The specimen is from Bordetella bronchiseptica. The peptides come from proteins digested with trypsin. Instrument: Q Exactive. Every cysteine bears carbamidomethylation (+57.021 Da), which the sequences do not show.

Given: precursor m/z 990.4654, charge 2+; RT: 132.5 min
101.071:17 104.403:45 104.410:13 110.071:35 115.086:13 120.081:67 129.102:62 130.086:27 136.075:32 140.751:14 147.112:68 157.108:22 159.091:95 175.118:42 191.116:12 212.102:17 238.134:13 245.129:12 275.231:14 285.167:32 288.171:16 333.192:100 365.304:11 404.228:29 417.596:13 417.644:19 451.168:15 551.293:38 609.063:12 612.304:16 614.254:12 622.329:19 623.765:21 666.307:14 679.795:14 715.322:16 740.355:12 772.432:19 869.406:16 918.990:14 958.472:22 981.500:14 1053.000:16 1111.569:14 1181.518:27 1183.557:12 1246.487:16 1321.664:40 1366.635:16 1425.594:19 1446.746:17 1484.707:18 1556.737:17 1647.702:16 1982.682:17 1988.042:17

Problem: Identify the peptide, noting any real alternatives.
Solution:
#1 RQPTEQEM[Oxidation]NDLAFAWK [firm, 99%]

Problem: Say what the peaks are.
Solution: immonium Q = 101.07 | immonium F = 120.08 | y1-H2O = 129.10 | y1-NH3 = 130.09 | y1 = 147.11 | immonium W = 159.09 | b2 = 285.17 | y2 = 333.19 | y3 = 404.23 | y4 = 551.29 | b5 = 612.30 | b10-H2O^2 = 614.25 | y5 = 622.33 | b11^2 = 679.80 | b12^2 = 715.32 | b6 = 740.36 | b7 = 869.41 | b10-CH4SO = 1181.52 | b14 = 1647.70

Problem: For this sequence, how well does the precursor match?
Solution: Calc. m/z 990.4676, error -2.3 ppm.

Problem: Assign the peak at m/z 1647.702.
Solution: The m/z 1647.702 peak is b14, meaning the first 14 residues (RQPTEQEMNDLAFA), charge 1+.

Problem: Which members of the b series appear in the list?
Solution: b2, b5, b6, b7, b11, b12 and b14.

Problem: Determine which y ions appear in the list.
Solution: y1, y2, y3, y4 and y5.